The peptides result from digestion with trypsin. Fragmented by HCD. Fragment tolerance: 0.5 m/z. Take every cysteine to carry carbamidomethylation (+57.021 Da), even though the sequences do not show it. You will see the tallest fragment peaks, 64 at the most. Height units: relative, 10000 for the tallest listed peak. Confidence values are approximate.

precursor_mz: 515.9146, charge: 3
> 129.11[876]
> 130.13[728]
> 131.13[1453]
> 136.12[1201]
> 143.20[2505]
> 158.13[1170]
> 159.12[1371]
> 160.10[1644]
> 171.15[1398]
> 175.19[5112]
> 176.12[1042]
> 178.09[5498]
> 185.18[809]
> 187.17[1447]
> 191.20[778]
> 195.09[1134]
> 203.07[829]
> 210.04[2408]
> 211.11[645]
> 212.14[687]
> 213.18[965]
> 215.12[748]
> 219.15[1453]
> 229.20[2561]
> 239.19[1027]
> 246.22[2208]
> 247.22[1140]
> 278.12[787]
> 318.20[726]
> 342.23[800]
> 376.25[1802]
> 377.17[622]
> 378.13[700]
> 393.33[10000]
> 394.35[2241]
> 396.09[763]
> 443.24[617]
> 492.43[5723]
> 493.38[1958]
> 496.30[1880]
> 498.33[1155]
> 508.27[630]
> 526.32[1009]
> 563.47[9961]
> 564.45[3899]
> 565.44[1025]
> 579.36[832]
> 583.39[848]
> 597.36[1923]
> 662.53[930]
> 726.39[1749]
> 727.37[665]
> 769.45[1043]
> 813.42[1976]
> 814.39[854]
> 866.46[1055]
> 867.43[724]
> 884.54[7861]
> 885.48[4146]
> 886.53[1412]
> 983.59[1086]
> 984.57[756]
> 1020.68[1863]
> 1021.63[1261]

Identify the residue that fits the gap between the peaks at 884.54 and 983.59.
The distance between the peaks is 99.05, which fits the residue mass of valine (V), 99.07.

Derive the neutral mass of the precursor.
1544.722 Da, calculated as (m/z − 1.00728) × 3.

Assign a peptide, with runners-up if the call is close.
ASETHGGEDVAVFAR
Estimated confidence: secure, 99%

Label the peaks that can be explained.
ion	m/z
y3	393.33
y5	563.47
b9	884.54
y4	492.43
y1	175.19
b9 isotope	885.48
y5 isotope	564.45
y2-17	229.20
y3 isotope	394.35
y2	246.22
y4 isotope	493.38
y10	1020.68
b8-18^2 or y3-17	376.25
a2	131.13
b2	159.12
y10 isotope	1021.63
a5	498.33
b10	983.59
b9-18	866.46
b8	769.45
b5	526.32
y6	662.53
b6	583.39
y11^2	579.36
b10 isotope	984.57
b9-18 isotope	867.43
b5-18	508.27

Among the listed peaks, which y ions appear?
y1, y2, y3, y4, y5, y6, y10 and y11.